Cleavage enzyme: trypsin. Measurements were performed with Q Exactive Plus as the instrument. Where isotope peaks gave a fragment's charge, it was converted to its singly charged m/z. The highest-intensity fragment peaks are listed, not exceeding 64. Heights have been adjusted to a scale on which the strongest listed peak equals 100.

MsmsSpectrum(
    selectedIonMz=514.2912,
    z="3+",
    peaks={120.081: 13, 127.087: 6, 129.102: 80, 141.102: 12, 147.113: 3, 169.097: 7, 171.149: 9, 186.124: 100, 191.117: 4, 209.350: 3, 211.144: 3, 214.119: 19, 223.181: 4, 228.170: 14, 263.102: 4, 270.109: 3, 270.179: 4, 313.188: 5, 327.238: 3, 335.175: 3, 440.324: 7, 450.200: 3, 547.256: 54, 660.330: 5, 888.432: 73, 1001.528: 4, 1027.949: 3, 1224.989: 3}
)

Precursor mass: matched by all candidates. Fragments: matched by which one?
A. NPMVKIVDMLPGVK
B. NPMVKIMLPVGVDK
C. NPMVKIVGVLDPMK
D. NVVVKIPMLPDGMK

D; NVVVKIPMLPDGMK.

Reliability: 0.99
Peak labels: a2 at 186.12, y1-18 at 129.10, y8 at 888.43, y5 at 547.26, b2 at 214.12, VK internal at 228.17, VVKI internal at 440.32, b3 at 313.19, y4 at 450.20, y3 at 335.18, VVK internal at 327.24, y1 at 147.11, PDG internal at 270.11, IP internal at 211.14